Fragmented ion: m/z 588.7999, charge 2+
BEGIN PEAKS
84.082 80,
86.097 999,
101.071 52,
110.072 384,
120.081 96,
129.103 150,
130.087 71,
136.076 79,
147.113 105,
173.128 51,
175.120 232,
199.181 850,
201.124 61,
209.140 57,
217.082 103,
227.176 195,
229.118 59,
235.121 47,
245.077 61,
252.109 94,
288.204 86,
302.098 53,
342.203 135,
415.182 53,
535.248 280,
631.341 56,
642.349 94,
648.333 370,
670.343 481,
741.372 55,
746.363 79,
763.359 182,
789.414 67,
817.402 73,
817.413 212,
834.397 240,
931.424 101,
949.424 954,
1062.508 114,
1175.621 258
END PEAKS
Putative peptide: HNLAPHFIGGN
Estimated probability: 0.45
Neutral mass: 1175.585 Da
Fragment annotation: 86.097 immonium L/I, 110.072 immonium H, 120.081 immonium F, 252.109 b2+, 642.349 a6+, 670.343 b6+, 741.372 y7+, 789.414 a7+, 817.413 b7+

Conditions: Organism(s): Sordaria macrospora. Recorded for this sample: material: mycelium; medium: Sordaria Westergaard's medium with 50 nM biotin and 40 mg/L arginine; time: 4 days growth; treatment: biotin boost 10 µM, 30 min; extract: biotin affinity purification (Strep-Tactin). The proteins had been digested by trypsin. Acquisition instrument: Q Exactive HF. These are deconvoluted peaks, so an ion of higher charge, the precursor included, can appear at its 1+ m/z.